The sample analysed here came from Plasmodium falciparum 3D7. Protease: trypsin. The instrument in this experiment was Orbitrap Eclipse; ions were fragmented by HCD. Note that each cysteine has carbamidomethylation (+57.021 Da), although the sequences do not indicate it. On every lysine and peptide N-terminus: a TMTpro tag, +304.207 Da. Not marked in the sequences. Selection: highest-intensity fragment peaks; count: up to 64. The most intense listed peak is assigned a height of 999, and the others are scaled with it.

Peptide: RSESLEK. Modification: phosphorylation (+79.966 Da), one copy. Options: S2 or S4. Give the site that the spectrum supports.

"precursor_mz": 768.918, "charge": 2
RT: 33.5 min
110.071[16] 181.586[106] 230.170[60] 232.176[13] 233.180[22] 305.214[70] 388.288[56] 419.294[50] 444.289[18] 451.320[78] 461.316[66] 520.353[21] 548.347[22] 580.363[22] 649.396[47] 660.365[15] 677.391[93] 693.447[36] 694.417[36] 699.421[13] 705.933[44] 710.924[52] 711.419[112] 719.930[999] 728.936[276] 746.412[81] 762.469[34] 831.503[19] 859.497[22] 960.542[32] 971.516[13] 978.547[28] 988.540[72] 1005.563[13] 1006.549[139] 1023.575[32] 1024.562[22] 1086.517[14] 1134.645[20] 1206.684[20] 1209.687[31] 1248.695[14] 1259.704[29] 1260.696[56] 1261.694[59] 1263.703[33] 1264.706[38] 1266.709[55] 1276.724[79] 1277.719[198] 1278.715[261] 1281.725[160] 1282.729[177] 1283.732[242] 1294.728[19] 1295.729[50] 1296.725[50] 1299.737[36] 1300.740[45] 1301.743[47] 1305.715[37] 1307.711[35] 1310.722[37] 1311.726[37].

Assigned site S4: RSES[Phospho]LEK. Supporting ion data: b2 at 548.347 and b3 at 677.391. Fit: S4, not S2.

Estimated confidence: 0.99
Marked peaks: 451.320 [y1] | 580.363 [y2] | 693.447 [y3] | 461.316 [b1] | 548.347 [b2] | 677.391 [b3] | 1086.517 [b6] | 762.469 [y4-H3PO4] | 978.547 [y6-H3PO4] | 660.365 [b3-NH3] | 746.412 [b4-H3PO4] | 859.497 [b5-H3PO4] | 988.540 [b6-H3PO4] | 520.353 [a2] | 649.396 [a3] | 719.930 [precursor-H3PO4^2] | 305.214 [whole tag]